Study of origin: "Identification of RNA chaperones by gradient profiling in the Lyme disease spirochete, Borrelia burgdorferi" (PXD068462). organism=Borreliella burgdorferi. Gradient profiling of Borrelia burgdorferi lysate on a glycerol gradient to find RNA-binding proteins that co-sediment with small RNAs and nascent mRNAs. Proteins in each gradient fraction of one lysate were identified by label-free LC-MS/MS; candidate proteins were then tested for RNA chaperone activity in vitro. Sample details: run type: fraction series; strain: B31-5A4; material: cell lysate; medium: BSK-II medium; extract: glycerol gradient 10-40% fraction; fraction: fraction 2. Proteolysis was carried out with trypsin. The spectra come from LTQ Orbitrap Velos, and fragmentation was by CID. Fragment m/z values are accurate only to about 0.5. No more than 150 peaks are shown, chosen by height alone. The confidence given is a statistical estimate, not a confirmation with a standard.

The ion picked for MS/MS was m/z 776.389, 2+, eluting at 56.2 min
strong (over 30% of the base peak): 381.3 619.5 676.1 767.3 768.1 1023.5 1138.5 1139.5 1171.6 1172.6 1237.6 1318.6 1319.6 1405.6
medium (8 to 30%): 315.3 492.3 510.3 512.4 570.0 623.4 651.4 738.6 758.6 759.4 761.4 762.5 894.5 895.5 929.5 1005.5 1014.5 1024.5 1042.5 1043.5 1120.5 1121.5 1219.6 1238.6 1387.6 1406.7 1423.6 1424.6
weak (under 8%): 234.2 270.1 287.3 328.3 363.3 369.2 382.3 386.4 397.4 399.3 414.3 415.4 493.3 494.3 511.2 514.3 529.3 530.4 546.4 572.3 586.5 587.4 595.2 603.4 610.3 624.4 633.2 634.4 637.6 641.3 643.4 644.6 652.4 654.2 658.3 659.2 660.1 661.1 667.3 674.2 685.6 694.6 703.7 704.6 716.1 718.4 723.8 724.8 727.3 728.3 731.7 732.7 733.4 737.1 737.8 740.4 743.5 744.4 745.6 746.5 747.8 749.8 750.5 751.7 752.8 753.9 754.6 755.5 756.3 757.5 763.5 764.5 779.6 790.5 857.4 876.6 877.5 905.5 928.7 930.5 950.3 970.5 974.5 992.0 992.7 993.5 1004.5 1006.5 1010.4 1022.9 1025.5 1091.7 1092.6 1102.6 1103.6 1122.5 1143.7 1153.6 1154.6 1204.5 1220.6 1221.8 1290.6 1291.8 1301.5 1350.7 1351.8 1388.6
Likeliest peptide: SNLVDEDRIEFSK (prob. 99%)
Formula: C66H106N18O25
Matched intensity: 64%
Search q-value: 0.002
Source protein: Putative outer membrane protein BBA03 (BB_A03, Q44849)
Residues: 38-50
Order taken from the database: S1-N2, D7-R8
Assignments: 1171.6 b10 | 1138.5 y9 | 767.3 p-H2O++ | 676.1 y11++ | 1318.6 b11 | 1023.5 y8 | 1172.6 b10 iso1 | 1139.5 y9 iso1 | 381.3 y3 | 1237.6 y10 | 1319.6 b11 iso1 | 1405.6 b12 | 619.5 y10++ | 1406.7 b12 iso1 | 1042.5 b9 | 894.5 y7 | 315.3 b3 | 1238.6 y10 iso1 | 1120.5 y9-H2O | 761.4 y6-H2O | 929.5 b8 | 895.5 y7 iso1 | 512.4 y8++ or b5-NH3 | 510.3 y4 | 1005.5 y8-H2O | 623.4 y5 | 1219.6 y10-H2O | 1043.5 b9 iso1 | 492.3 y4-H2O | 570.0 y9++ | 1387.6 b12-H2O | 762.5 y6-H2O iso1 | 382.3 y3 iso1 | 1350.7 y11 | 529.3 b5 | 414.3 b4 | 877.5 y7-NH3 | 1154.6 b10-NH3 | 658.3 b6 | 234.2 y2 | 930.5 b8 iso1 | 641.3 b6-NH3 | 624.4 y5 iso1 | 1351.8 y11 iso1 | 876.6 y7-H2O | 1153.6 b10-H2O | 287.3 a3 | 415.4 b4 iso1 | 530.4 b5 iso1